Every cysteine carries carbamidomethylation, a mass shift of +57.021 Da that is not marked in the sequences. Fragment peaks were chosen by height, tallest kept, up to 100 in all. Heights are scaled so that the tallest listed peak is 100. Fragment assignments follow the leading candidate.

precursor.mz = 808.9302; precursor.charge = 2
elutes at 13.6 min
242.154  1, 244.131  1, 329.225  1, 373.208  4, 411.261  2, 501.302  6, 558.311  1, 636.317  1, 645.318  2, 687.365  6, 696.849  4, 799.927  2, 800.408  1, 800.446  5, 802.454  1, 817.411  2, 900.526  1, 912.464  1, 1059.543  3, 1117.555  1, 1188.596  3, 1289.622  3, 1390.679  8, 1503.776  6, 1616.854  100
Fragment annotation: y3+ +PEK 373.21 | y4+ +K 501.30 | y6+ +AD 687.37 | y7+ +I 800.45 | y9+ +CV 1059.54 | y10+ +E 1188.60 | y11+ +T 1289.62 | y11++ 645.32 | y12+ +T 1390.68 | y13+ +L 1503.78 | b5+ 558.31 | b7+ +CV 817.41 | y11-H2O++ 636.32 | b4-H2O+ 411.26 | precursor-H2O++ 799.93 | precursor-NH3++ 800.41 | precursor+ 1616.85
Putative peptide: LLTTECVIADKPEK (prob. 0.99)
Formula: C70H121N17O24S
Theoretical neutral mass: 1615.8491 Da
Precursor error: -2.0 ppm
Matched intensity: 93%
Bonds covered: 9 of 13
Organism: Akkermansia muciniphila
Stretches of unproven order: C6-V7, A9-D10, P12-K14

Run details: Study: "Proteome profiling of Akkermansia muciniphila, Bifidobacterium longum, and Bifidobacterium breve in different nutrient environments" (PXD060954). The biological material was derived from Akkermansia muciniphila ATCC BAA-835. Sample conditions: strain: ATCC BAA-835; treatment: monoculture; medium: BHI base medium; material: cell pellet; time: 24 h. Protease: trypsin. Instrument: timsTOF Pro.